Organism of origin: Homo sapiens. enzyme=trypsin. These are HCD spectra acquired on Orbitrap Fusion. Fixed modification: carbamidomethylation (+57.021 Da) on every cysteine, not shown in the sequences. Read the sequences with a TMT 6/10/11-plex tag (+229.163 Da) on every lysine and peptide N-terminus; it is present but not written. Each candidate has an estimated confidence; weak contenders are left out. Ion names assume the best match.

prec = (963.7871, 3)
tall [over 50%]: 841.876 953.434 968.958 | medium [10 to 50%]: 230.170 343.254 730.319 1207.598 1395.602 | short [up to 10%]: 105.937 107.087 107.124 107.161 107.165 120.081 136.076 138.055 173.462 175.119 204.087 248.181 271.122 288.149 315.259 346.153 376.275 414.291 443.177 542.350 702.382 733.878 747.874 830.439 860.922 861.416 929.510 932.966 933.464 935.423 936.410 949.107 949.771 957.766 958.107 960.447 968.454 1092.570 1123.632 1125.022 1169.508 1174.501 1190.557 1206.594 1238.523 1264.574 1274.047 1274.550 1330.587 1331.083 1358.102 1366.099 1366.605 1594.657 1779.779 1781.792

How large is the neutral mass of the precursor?
2888.339 Da, the result of (m/z minus 1.00728) times 3.

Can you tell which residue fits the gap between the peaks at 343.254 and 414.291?
The residue mass of alanine (A) is 71.037, which matches the gap of 71.037.

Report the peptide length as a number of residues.
It contains 22 residues.

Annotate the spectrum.
F immonium 120.08, Y immonium 136.08, y1 175.12, intact tag 230.17, y2-H2O 288.15, a1 315.26, b1 343.25, y3-NH3 346.15, b2 414.29, int. PETD 443.18, b3 542.35, b4 702.38, b10²⁺ 747.87, b5 830.44, y14²⁺ 841.88, b12²⁺ 860.92, b12²⁺ M+1 861.42, b6 929.51, y8-H2O 935.42, y8-NH3 936.41, y8 953.43, p-NH3³⁺ 958.11, b14-NH3²⁺ 960.45, b14²⁺ 968.96, b7 1092.57, b17²⁺ 1125.02, y10 1169.51, y19²⁺ 1174.50, b18²⁺ 1190.56, b8 1207.60, y20²⁺ 1238.52, y21²⁺ 1274.05, y21²⁺ M+1 1274.55, y12 1395.60

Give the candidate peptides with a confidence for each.
LAQCQVYDMRPETDPQSMFGMR (firm)